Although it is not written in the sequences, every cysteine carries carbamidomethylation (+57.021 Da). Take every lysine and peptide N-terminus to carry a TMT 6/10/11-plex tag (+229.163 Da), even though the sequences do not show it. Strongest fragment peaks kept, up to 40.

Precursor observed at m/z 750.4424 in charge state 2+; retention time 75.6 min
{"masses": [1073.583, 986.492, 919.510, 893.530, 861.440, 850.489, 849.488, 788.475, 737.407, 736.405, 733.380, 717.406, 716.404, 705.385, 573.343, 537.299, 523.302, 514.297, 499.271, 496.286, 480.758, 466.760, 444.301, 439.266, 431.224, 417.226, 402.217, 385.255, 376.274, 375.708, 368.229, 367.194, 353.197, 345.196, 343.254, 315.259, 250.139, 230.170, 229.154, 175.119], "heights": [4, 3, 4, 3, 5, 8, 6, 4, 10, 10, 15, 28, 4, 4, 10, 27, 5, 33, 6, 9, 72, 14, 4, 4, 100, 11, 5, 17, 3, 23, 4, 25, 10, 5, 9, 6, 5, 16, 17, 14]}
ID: DGPPHQVLVVPL
Confidence: high, 99%
Share of listed intensity explained: 49%
Cleavages seen: 8 of 11
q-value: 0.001
Specificity: one end was not made by the enzyme
Peaks accounted for:
229.154: y2
230.170: whole tag
345.196: b1
402.217: b2
431.224: b6 2+
480.758: b7 2+
499.271: b3
537.299: b8 2+
705.385: a5
733.380: b5
861.440: b6
1073.583: b8

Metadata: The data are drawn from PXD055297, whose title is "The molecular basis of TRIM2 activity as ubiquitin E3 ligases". The study's record names Homo sapiens and Mus musculus. The sample: method: TMT isobaric labelling, high pH reversed-phase fractionation, nanoLC-MS/MS DDA; fraction: fraction 10. Enzyme used for proteolysis: trypsin. The experiment used HCD for fragmentation.